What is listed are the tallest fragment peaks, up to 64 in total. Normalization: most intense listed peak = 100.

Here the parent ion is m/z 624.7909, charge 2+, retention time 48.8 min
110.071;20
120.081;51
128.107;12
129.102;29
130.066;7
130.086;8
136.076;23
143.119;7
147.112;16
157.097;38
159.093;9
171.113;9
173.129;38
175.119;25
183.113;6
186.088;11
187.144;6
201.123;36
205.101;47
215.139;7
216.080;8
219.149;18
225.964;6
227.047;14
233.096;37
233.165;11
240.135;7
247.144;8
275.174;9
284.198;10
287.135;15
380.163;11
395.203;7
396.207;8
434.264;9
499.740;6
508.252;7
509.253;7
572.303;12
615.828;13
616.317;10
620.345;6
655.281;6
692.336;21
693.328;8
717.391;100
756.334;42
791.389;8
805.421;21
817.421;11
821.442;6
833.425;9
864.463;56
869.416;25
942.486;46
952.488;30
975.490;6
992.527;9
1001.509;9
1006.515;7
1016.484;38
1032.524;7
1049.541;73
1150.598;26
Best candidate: TMFLTM[Oxidation]FGER 99%
Calculated mass: 1247.5679 Da; Explained intensity: 32%; Cleavages seen: 6 of 9; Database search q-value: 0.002; Protein: EF-hand domain-containing protein (myl9b, A0A8D3D868); Protein positions: 94-103; Observed mass: 1247.567 Da; Termini: one end was not made by the enzyme; Stretches of unproven order: T1-M2, F7-E9
Assignments:
120.081,Imm-F
175.119,y1
205.101,a2
233.096,b2
287.135,y2-NH3
380.163,b3
499.740,y8-H2O++
508.252,y4
655.281,y5
692.336,y6-CH4SO
756.334,y6
805.421,y7-CH4SO
869.416,y7
952.488,y8-CH4SO
1016.484,y8

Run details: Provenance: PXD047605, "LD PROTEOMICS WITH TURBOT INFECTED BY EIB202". Taxon: Scophthalmus maximus. Sample details: material: liver lipid droplets; time: 48 hours post-injection; treatment: PBS injection (control). Cleavage enzyme: trypsin. Instrument = Q Exactive HF; fragmentation = HCD.